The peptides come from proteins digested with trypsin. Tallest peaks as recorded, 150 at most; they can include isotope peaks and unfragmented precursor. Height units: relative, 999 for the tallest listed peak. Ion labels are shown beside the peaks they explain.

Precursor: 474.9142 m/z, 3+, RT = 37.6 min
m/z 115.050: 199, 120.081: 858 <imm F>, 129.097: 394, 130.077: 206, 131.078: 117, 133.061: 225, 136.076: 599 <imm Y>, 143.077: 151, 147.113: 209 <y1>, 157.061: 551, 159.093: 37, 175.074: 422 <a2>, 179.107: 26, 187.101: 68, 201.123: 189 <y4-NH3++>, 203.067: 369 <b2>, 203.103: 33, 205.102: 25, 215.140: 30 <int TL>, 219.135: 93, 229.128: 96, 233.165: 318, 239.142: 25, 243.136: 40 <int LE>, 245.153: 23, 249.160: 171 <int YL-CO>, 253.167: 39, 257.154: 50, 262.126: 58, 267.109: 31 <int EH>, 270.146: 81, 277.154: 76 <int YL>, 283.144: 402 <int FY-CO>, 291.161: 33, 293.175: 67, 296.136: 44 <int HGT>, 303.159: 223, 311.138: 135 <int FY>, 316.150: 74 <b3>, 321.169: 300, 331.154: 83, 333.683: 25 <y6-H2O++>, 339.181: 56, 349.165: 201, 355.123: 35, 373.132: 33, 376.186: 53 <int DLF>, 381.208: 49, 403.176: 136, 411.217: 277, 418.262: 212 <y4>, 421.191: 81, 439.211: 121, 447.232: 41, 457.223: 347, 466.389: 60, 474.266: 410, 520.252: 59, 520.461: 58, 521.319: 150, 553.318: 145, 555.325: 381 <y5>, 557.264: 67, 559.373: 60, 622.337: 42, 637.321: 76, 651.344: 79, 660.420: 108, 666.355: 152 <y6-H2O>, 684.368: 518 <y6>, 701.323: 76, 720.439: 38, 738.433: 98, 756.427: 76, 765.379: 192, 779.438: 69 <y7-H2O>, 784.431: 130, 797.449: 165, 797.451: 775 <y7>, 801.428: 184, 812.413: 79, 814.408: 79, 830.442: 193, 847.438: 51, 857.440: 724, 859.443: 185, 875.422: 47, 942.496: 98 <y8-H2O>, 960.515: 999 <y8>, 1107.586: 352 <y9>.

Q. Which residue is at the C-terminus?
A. Residue: lysine (K).

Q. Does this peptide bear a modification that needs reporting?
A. The answer is no.

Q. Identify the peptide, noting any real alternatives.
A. SDLFYLEHGTLK
Probability correct: 99%